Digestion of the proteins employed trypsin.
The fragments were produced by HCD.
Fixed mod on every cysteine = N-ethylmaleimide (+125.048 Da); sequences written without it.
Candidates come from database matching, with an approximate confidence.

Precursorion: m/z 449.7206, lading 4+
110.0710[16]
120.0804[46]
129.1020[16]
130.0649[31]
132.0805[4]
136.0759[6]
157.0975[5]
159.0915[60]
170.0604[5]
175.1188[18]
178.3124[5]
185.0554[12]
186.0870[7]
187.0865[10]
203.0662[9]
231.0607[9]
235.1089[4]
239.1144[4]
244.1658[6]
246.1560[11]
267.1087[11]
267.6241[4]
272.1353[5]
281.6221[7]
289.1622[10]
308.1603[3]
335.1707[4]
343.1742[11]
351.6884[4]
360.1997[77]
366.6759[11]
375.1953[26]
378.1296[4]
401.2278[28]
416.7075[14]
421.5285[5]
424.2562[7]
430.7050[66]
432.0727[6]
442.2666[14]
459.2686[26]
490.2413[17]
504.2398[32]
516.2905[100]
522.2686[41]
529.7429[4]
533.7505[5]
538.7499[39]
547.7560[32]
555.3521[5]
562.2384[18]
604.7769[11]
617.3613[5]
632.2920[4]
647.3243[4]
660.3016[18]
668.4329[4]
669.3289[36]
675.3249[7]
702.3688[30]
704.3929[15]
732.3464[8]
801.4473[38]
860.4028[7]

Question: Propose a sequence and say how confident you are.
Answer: HETGHIGQFSWGVANR - almost certain, 99%

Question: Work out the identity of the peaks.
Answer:
ion	m/z
y5	516.2905
y3	360.1997
b8²⁺	430.7050
imm. W	159.0915
imm. F	120.0804
b10-H2O²⁺	538.7499
b10²⁺	547.7560
b9²⁺	504.2398
y6	702.3688
y4	459.2686
b5	562.2384
b12-H2O²⁺	660.3016
y1	175.1188
imm. H	110.0710
internal GV-CO	129.1020
b7²⁺	366.6759
y3-NH3	343.1742
b2	267.1087
y2	289.1622
b7	732.3464
b5²⁺	281.6221
b8	860.4028
internal GQ	186.0870
b6	675.3249
internal GV	157.0975
y2-NH3	272.1353
y6²⁺	351.6884
a6	647.3243
a2	239.1144
internal FS	235.1089

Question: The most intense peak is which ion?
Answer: m/z 516.2905 corresponds to y5, i.e. the last 5 residues (GVANR), charge 1+.

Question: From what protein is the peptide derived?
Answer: Glutamine synthetase (RHTO0S_13e04434g, A0A061BC96, Rhodotorula toruloides), residues 301 to 316 (not unique: other genes encoding it, 2).

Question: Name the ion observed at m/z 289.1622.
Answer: Assignment for m/z 289.1622: y2, i.e. the last 2 residues (NR), charge 1+.

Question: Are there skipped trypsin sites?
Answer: None present.